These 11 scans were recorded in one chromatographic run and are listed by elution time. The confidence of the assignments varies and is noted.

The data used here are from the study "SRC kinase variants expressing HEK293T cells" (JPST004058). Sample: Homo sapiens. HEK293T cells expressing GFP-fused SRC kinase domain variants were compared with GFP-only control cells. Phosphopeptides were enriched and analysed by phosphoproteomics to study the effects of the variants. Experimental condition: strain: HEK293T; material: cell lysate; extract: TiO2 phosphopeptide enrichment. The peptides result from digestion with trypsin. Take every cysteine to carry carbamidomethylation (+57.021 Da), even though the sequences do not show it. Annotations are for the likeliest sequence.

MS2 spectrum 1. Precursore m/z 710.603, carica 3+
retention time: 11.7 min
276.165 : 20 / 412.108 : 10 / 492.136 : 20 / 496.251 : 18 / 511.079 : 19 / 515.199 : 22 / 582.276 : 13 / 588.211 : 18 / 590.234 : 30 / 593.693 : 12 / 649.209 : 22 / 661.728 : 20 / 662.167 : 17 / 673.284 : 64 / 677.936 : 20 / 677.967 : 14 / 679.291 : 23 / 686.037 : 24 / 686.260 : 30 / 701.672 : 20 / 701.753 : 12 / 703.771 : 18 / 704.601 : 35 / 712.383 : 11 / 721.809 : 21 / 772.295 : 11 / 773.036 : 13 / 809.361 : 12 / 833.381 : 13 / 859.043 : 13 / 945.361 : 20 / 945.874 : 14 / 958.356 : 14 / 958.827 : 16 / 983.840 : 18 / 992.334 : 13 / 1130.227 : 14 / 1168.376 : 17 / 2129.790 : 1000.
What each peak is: 649.209 = b10(2+); 677.936 = p-98(3+); 703.771 = y13(2+); 704.601 = p-18(3+); 772.295 = y14(2+); 833.381 = y8; 983.840 = b17-17(2+); 992.334 = b17(2+); 1168.376 = b9; 2129.790 = p
Peptide matches:
* TLY[+79.9663]EHY[+79.9663]SGGESHNSSSSK, leaning
* T[+79.9663]LYEHY[+79.9663]SGGESHNSSSSK, doubtful
* TLY[+79.9663]EHYS[+79.9663]GGESHNSSSSK, doubtful
Taxon: Homo sapiens; Precursor neutral mass: 2128.787 Da

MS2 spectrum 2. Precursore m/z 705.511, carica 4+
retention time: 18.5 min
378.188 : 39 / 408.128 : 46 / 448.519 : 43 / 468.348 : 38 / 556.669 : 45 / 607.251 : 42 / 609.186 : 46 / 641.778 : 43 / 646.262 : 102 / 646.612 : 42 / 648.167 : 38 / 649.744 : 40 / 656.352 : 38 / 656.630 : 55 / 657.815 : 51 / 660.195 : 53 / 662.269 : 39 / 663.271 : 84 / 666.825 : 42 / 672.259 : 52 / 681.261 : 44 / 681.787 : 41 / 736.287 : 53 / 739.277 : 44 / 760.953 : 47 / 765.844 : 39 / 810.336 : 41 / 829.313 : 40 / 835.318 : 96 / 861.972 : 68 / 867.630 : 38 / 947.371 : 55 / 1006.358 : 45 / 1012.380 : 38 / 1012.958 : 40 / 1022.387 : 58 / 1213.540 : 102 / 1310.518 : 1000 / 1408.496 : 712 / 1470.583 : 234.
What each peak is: 662.269 = b7-98; 867.630 = y22(3+); 1470.583 = y12
Peptide matches:
* AFGESS[+79.9663]TESDEEEEEGCGHTHCVR, doubtful
* AFGES[+79.9663]STESDEEEEEGCGHTHCVR, doubtful
* AFGESSTES[+79.9663]DEEEEEGCGHTHCVR, doubtful
* AFGESSTESDEEEEEGCGHT[+79.9663]HCVR, doubtful
Precursor neutral mass: 2818.015 Da

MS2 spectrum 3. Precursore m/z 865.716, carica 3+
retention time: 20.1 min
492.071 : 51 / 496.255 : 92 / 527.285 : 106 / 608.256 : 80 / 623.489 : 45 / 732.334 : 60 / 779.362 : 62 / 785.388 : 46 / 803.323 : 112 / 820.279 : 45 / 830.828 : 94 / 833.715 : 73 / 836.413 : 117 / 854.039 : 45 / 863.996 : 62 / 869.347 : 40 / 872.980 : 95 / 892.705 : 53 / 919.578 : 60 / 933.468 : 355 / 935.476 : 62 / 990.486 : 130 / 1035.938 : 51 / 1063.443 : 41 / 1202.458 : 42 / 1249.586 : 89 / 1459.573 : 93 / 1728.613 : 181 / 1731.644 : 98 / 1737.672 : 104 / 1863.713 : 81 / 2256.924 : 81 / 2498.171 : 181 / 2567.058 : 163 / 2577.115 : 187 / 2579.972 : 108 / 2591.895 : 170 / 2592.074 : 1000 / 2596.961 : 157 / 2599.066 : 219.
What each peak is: 527.285 = y5; 608.256 = b12-18(2+); 732.334 = y14(2+); 779.362 = b8-98; 803.323 = b15(2+); 836.413 = y8; 933.468 = y9; 990.486 = y10; 1063.443 = b21(2+); 1459.573 = b14-17
Peptide matches:
* HVTTAEGT[+79.9663]PGTTDQEGPPPDGPPEK, leaning
* HVTT[+79.9663]AEGTPGTTDQEGPPPDGPPEK, doubtful
* HVT[+79.9663]TAEGTPGTTDQEGPPPDGPPEK, doubtful
Taxon: Homo sapiens; Precursor neutral mass: 2594.126 Da

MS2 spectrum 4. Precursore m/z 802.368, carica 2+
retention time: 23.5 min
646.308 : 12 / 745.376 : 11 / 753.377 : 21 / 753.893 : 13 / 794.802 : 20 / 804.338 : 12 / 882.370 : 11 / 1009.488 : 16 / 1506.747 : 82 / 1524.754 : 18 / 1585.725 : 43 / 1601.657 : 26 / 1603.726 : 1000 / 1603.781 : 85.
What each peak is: 753.377 = p-98(2+); 1009.488 = y9; 1603.726 = p
Peptide matches:
* SKT[+79.9663]PTGPELDTSYK, tentative
* S[+79.9663]KTPTGPELDTSYK, doubtful
* SKTPT[+79.9663]GPELDTSYK, doubtful
Precursor neutral mass: 1602.721 Da

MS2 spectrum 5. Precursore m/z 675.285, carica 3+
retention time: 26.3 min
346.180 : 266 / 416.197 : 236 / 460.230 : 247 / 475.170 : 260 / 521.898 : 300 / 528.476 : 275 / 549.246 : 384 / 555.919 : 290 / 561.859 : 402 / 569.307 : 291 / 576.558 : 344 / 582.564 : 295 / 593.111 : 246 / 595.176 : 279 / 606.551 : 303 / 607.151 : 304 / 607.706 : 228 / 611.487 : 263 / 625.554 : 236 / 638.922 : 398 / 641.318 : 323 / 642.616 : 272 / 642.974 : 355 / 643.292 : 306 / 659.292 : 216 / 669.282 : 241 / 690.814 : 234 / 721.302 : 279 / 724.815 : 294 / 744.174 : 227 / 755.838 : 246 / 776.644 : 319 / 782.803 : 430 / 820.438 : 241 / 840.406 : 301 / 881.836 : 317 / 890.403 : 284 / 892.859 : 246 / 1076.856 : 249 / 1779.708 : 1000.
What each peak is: 346.180 = b3; 416.197 = y7(2+); 460.230 = b4; 642.616 = p-98(3+); 669.282 = p-18(3+); 782.803 = y13(2+); 881.836 = y15-17(2+); 1779.708 = y15
Peptide matches:
* MITNSLNHDS[+79.9663]PPST[+79.9663]PPR, tentative
* MITNS[+79.9663]LNHDSPPST[+79.9663]PPR, doubtful
* MITNSLNHDS[+79.9663]PPS[+79.9663]TPPR, doubtful
* MITNS[+79.9663]LNHDSPPS[+79.9663]TPPR, doubtful
Precursor neutral mass: 2022.833 Da

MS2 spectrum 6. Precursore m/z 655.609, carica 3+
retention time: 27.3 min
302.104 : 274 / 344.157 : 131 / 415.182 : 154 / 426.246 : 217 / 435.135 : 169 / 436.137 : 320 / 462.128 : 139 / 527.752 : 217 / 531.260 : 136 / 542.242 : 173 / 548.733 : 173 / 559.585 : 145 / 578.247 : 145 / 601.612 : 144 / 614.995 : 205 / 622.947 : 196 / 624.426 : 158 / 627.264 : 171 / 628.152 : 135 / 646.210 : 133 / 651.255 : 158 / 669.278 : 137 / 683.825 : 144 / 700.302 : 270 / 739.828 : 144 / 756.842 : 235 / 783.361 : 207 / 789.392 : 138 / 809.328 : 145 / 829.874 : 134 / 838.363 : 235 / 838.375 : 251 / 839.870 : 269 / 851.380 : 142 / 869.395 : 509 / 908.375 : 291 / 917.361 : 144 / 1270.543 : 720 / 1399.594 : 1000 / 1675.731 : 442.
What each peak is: 415.182 = int LEGD; 426.246 = y4; 435.135 = b3-18; 622.947 = p-98(3+); 627.264 = y11-17(2+); 669.278 = y5; 700.302 = y12(2+); 756.842 = y13(2+); 838.375 = y14(2+); 851.380 = y7-18; 869.395 = y7; 1270.543 = y11; 1399.594 = y12; 1675.731 = y14
Peptide matches:
* ECYLEGDQTSLY[+79.9663]HAAK, fairly confident
Formula: C81H122N21O32PS; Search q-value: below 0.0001; Taxon: Homo sapiens; Precursor neutral mass: 1963.805 Da

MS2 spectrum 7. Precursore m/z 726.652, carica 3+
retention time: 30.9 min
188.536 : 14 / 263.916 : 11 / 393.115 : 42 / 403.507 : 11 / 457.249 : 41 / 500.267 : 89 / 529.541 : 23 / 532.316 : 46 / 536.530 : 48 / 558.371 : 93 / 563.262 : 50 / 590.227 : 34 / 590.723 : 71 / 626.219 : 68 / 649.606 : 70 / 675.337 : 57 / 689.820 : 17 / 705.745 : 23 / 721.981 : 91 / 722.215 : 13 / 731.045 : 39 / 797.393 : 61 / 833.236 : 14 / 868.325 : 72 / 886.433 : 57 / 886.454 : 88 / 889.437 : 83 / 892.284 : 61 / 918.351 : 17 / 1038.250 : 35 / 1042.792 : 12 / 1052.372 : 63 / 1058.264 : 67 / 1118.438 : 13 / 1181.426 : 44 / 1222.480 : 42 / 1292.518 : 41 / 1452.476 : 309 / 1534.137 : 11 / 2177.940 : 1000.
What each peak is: 500.267 = y8(2+); 590.227 = b9(2+); 675.337 = y5; 886.433 = y7; 1292.518 = b10
Peptide matches:
* REDESYGY[+79.9663]VLPNHM[+15.9949]MLK, tentative
* REDESY[+79.9663]GYVLPNHM[+15.9949]MLK, doubtful
Precursor neutral mass: 2176.934 Da

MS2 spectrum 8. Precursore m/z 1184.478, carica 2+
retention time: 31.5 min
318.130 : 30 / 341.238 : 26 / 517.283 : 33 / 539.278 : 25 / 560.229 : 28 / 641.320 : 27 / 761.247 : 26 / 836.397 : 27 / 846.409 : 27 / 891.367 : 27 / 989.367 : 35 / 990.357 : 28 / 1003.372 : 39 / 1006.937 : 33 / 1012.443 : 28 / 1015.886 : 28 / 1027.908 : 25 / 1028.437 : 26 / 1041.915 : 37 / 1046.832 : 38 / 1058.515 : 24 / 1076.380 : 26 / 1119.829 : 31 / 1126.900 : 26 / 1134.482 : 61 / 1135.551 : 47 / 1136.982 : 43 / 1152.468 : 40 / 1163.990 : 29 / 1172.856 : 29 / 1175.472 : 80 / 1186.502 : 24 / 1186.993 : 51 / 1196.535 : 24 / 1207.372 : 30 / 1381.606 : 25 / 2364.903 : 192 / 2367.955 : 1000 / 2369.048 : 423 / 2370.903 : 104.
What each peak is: 318.130 = b3; 761.247 = b6; 891.367 = b8-98; 989.367 = b8; 1076.380 = b9; 1175.472 = p-18(2+); 2367.955 = p
Peptide matches:
* DTTS[+79.9663]FEDISPQGVSDDSSTGSR, doubtful
* DTTSFEDIS[+79.9663]PQGVSDDSSTGSR, doubtful
* DTTSFEDISPQGVSDDS[+79.9663]STGSR, doubtful
Precursor neutral mass: 2366.941 Da

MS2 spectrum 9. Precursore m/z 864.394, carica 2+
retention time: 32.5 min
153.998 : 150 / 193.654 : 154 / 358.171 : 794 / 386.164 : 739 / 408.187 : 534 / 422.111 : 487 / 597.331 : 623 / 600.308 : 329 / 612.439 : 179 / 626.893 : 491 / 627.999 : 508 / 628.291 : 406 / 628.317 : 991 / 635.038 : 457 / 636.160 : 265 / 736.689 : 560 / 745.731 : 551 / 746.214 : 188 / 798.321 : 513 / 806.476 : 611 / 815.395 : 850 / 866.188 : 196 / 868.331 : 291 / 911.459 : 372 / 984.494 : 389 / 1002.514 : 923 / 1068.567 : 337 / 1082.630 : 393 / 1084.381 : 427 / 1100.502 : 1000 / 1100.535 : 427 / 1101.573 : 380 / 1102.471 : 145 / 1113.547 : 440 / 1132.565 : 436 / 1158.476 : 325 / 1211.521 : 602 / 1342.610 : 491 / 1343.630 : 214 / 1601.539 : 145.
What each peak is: 358.171 = a5; 386.164 = b5; 628.291 = b7; 815.395 = p-98(2+); 911.459 = b10; 1002.514 = y10-98; 1100.502 = y10; 1211.521 = y11-18; 1342.610 = y12
Peptide matches:
* GGGDVLEPVSSDSLS[+79.9663]TK, doubtful
* GGGDVLEPVSSDSLST[+79.9663]K, doubtful
* GGGDVLEPVSSDS[+79.9663]LSTK, doubtful
Precursor neutral mass: 1726.773 Da

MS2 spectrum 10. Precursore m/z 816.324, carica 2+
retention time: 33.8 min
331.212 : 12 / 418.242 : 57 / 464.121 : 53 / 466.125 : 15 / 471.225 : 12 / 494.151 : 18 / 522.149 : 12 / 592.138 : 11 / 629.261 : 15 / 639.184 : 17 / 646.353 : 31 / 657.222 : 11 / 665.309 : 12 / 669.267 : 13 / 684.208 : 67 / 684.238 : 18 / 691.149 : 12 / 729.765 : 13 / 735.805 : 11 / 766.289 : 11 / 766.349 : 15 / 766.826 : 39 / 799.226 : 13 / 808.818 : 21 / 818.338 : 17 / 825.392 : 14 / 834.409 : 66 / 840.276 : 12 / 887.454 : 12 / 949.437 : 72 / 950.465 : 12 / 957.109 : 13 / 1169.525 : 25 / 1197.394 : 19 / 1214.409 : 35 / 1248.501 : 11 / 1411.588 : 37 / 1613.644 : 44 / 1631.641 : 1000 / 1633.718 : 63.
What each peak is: 331.212 = y3; 418.242 = y4; 464.121 = b3; 646.353 = y6; 684.208 = b5; 834.409 = y8; 1197.394 = b10-17; 1214.409 = b10; 1411.588 = y12
Peptide matches:
* YGY[+79.9663]GYNGMDLSVGR, tentative
* YGYGY[+79.9663]NGMDLSVGR, doubtful
Taxon: Homo sapiens; Precursor neutral mass: 1630.633 Da

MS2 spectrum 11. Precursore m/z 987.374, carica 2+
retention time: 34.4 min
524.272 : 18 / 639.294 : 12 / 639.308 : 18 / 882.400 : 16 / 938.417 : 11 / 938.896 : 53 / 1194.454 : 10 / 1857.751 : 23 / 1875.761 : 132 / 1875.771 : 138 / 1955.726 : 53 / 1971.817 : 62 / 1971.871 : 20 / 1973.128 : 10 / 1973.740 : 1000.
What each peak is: 524.272 = y4; 639.294 = y5; 882.400 = y7; 1973.740 = p
Peptide matches:
* GGGGY[+79.9663]TCQSGSGWDEFTK, doubtful
* GGGGYTCQS[+79.9663]GSGWDEFTK, doubtful
* GGGGYTCQSGS[+79.9663]GWDEFTK, doubtful
* GGGGYT[+79.9663]CQSGSGWDEFTK, doubtful
Precursor neutral mass: 1972.733 Da